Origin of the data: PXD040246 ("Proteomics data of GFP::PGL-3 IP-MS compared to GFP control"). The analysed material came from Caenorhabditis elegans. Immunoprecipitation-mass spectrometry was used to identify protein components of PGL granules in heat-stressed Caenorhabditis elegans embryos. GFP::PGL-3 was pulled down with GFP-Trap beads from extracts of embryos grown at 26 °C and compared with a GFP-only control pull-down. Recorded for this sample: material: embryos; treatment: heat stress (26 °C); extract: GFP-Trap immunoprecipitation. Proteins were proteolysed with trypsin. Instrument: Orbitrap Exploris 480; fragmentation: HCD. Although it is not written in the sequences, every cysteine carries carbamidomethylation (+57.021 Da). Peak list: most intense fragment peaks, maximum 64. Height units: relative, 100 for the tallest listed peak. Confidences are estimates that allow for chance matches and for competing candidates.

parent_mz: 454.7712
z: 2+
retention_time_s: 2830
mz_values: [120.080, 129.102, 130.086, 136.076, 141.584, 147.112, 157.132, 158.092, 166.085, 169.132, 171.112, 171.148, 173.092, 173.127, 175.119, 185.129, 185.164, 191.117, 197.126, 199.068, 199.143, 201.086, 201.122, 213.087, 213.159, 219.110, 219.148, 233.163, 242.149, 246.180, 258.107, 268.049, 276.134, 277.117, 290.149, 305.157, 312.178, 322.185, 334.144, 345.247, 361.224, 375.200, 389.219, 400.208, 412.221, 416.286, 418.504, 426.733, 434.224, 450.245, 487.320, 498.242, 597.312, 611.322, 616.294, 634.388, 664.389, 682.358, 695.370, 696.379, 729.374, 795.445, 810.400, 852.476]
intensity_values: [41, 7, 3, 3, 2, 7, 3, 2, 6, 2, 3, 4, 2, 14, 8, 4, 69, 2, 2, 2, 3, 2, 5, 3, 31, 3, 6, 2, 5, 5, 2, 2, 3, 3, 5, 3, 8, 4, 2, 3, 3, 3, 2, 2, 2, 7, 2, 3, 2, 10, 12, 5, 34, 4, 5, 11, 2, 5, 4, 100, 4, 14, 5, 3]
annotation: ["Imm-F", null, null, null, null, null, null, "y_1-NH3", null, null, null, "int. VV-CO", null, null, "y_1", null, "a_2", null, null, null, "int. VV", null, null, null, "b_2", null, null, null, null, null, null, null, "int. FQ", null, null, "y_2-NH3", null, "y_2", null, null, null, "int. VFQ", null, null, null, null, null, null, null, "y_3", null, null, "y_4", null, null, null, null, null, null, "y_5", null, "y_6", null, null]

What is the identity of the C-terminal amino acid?
It is arginine (R).

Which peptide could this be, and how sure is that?
1. LVVFQFR (prob. 99%)

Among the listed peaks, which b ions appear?
b2.